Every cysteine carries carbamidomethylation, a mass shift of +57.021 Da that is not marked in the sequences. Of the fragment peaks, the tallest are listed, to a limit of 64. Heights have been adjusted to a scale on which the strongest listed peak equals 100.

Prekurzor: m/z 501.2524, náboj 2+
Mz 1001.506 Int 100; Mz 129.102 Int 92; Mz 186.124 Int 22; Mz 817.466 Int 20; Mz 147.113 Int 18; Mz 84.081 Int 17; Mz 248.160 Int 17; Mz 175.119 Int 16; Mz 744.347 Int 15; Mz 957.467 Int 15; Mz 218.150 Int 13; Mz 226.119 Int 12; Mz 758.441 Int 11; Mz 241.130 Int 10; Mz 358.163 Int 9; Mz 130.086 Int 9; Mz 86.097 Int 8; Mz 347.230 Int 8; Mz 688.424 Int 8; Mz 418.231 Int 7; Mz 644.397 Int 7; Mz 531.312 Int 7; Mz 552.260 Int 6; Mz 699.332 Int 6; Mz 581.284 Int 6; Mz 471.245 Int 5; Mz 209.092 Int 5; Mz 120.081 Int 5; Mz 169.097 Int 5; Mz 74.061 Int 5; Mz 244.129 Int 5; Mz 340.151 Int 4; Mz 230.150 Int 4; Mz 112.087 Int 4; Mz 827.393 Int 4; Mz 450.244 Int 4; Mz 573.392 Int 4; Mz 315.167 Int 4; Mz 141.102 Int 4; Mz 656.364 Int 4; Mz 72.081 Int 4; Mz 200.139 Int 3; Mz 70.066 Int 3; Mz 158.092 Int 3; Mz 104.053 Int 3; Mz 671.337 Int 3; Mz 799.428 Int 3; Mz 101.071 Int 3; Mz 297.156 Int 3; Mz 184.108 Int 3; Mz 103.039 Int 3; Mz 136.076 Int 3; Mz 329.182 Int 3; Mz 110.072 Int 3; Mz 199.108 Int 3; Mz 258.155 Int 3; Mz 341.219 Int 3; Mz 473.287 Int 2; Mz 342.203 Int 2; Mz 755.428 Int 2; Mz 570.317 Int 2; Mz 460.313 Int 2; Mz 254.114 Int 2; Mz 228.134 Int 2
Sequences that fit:
* TRYMFQR: good, 90%
Modifications: none | Molecular formula: C44H68N14O11S | Precursor mass error: -1.0 ppm | Explained intensity: 16% | Cleavages seen: 5 of 6 | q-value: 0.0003 | Neutral mass: 1000.490 Da | Order not shown by the fragments: T1-R2
Annotated peaks: [(175.119, "y1"), (744.347, "y5"), (241.130, "b2-NH3"), (552.260, "b4"), (699.332, "b5"), (581.284, "y4"), (120.081, "F immonium"), (74.061, "a1"), (112.087, "R-NH3 immonium"), (827.393, "b6"), (450.244, "y3"), (158.092, "y1-NH3"), (104.053, "M immonium"), (101.071, "Q immonium"), (136.076, "Y immonium"), (258.155, "b2")]

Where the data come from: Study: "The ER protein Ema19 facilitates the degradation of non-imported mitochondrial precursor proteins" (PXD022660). The study's record names Chlamydomonas reinhardtii and Saccharomyces cerevisiae. Yeast grown in full glucose medium, glass-bead lysis, GFP-Trap pull-down, on-bead trypsin digest, C18 stage tips; 30 cm C18 column, 90 min gradient, Q Exactive HF, data-dependent top15 HCD. Sample details: material: cell lysate; medium: full medium with 2% glucose; extract: GFP-Trap co-immunoprecipitation, on-bead tryptic digest. Protein digestion was performed with trypsin. Which instrument? Q Exactive HF. Note that fragments of known charge are reported as if singly charged.